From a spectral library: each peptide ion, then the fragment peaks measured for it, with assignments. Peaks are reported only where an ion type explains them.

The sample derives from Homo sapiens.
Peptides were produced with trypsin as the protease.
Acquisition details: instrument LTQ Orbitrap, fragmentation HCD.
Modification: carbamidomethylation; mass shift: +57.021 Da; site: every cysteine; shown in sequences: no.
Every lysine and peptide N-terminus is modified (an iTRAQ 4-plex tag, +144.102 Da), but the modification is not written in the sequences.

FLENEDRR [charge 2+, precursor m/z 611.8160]
112.087	18	immonium R-NH3
120.081	12	immonium F
145.109	43	intact tag
157.108	14	y1-H2O
158.092	23	y1-NH3
175.119	100	y1
292.176	15	b1
313.209	63	y2-H2O
314.192	12	y2-NH3
331.220	52	y2
405.261	10	b2
428.236	14	y3-H2O
506.307	8	a3
524.763	7	b7^2+
525.263	7	b7^2+ M+1
534.304	39	b3
602.812	89	prec-H2O^2+
648.345	20	b4
671.320	12	y5-H2O
672.308	8	y5-NH3
689.333	7	y5
777.388	22	b5
892.415	42	b6
1048.517	9	b7
Certainty: very strong, 99%

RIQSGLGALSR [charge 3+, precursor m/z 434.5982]
145.108	27	intact tag
158.092	18	y1-NH3
175.119	31	y1
262.151	7	y2
271.681	6	b3^2+
343.708	13	b5^2+
375.235	22	y3
397.269	7	b2-NH3
400.249	5	b6^2+
414.296	7	b2
428.760	15	b7^2+
446.273	18	y4
485.285	6	y5-H2O
503.294	100	y5
525.328	6	b3-NH3
542.355	5	b3
616.379	11	y6
658.414	9	a5
669.383	6	b5-NH3
673.401	8	y7
686.409	34	b5
Certainty: very strong, 99%

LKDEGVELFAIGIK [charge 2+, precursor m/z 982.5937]
120.081	29	immonium F
145.109	20	intact tag
274.188	9	y1-NH3
291.215	92	y1
388.231	9	internal KD
404.298	31	y2
461.320	100	y3
530.300	12	b7^2+
530.390	9	b2
574.404	20	y4
586.841	9	b8^2+
645.419	32	b3
660.371	4	b9^2+
660.874	5	b9^2+ M+1
695.897	5	b10^2+
774.457	6	b4
792.512	4	y6
831.485	8	b5
Certainty: very strong, 99%

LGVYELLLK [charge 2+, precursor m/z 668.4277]
136.076	13	immonium Y
145.109	34	intact tag
230.197	7	a1
258.193	8	b1
274.188	5	y1-NH3
291.214	100	y1
315.214	10	b2
386.288	47	a3
404.298	58	y2
414.283	27	b3
517.382	26	y3
549.352	6	a4
577.347	6	b4
630.466	18	y4
706.388	21	b5
759.511	9	y5
819.476	10	b6
922.572	7	y6
Certainty: very strong, 99%

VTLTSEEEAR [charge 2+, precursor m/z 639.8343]
112.086	15	immonium R-NH3
145.108	61	intact tag
158.092	47	y1-NH3
175.119	70	y1
216.184	9	a1
229.129	22	y2-NH3
244.177	26	b1
246.156	100	y2
327.216	27	b2-H2O
345.226	25	b2
357.187	11	y3-H2O
375.198	30	y3
430.316	32	a3
440.299	21	b3-H2O
458.310	29	b3
504.241	65	y4
541.347	42	b4-H2O
559.357	10	b4
630.831	70	prec-H2O^2+
633.282	25	y5
720.316	71	y6
757.423	14	b6-H2O
775.431	9	b6
821.363	79	y7
934.446	18	y8
1035.492	52	y9
Certainty: very strong, 99%